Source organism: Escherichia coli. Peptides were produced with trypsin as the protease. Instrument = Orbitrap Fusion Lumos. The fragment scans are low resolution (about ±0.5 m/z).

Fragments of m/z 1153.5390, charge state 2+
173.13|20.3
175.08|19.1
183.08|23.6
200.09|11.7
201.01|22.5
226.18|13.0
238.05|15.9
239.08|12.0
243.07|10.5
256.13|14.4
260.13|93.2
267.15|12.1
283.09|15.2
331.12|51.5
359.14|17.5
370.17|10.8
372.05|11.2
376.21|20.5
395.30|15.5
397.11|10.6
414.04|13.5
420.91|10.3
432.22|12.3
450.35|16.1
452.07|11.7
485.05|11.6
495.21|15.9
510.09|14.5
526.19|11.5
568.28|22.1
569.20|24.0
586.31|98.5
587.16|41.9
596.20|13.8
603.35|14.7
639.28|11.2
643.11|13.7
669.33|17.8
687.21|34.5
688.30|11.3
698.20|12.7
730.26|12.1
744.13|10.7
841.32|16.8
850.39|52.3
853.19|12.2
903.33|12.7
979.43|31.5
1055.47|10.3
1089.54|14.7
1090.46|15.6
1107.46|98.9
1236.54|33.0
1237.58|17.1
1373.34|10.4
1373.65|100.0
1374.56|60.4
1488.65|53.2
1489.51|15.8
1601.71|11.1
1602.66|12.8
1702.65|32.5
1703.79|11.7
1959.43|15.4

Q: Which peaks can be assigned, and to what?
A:
m/z 175.08: y1
m/z 376.21: y3
m/z 586.31: y5
m/z 850.39: y7
m/z 979.43: y8
m/z 1107.46: y9
m/z 1236.54: y10
m/z 1373.65: y11
m/z 1488.65: y12
m/z 1601.71: y13
m/z 1702.65: y14
m/z 260.13: b2
m/z 331.12: b3
m/z 432.22: b4
m/z 359.14: y3-NH3
m/z 568.28: y5-H2O
m/z 569.20: y5-NH3
m/z 669.33: y6-H2O
m/z 1089.54: y9-H2O
m/z 1090.46: y9-NH3
m/z 243.07: b2-NH3
m/z 414.04: b4-H2O
m/z 485.05: b5-H2O
m/z 1602.66: b14-NH3
m/z 587.16: y5 M+1
m/z 1237.58: y10 M+1
m/z 1374.56: y11 M+1
m/z 1489.51: y12 M+1
m/z 1703.79: y14 M+1

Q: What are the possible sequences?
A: MQATATTLDHEQEYTPINSR [0.99]

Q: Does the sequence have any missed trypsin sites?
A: No missed cleavages.